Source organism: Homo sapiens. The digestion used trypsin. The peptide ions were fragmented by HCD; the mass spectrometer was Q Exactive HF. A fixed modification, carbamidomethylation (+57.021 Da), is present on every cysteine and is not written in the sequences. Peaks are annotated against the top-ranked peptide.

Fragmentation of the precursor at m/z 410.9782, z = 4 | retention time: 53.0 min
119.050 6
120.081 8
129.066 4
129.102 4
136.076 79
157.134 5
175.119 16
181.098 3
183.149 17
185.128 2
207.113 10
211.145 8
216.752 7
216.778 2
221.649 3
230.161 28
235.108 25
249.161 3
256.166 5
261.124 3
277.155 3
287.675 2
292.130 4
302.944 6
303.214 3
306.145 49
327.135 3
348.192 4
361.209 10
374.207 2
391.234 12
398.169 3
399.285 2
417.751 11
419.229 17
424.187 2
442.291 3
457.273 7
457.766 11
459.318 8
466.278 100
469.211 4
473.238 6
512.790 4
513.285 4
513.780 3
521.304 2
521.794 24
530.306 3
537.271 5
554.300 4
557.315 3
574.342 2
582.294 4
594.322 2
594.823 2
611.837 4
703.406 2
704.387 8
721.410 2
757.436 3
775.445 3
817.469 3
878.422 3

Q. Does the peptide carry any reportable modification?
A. No modification to report.

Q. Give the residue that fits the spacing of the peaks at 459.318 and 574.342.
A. The gap equals 115.024 and corresponds to aspartate (D), which has a residue mass of 115.027.

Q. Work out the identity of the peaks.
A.
y1 175.12
y3 459.32
y3++ 230.16
y4 574.34
y4++ 287.68
y5 721.41
y5++ 361.21
y6++ 417.75
y7++ 466.28
y8++ 530.31
y9++ 611.84
b2 235.11
b3 306.15
b4 419.23
b5 582.29
y3-NH3 442.29
y3-NH3++ 221.65
y4-NH3 557.32
y5-H2O 703.41
y5-NH3 704.39
y6-NH3 817.47
y7-H2O++ 457.27
y7-NH3++ 457.77
y8-H2O++ 521.30
y8-NH3++ 521.79
a2 207.11
a4 391.23
a5 554.30
internal-AL-CO 157.13
internal-PL-CO 183.15
internal-AL 185.13
internal-PL 211.15
internal-LY-CO 249.16
internal-AAL 256.17
internal-LY 277.16
internal-YQ 292.13
internal-ALY 348.19
internal-PLFD 473.24
internal-PLFDKR 757.44
imm F 120.08
imm Y 136.08

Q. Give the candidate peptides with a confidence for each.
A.
1. YAALYQPLFDKRR (very strong)

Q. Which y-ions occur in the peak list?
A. y1, y3, y4, y5, y6, y7, y8 and y9.

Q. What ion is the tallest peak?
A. m/z 466.278: y7++, the last 7 residues (PLFDKRR), charge 2+.

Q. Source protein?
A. Nucleosome assembly protein 1-like 4 (NAP1L4, Q99733), residues 95 to 107.

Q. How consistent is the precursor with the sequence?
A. The m/z calculates to 410.9781, so the error is +0.1 ppm.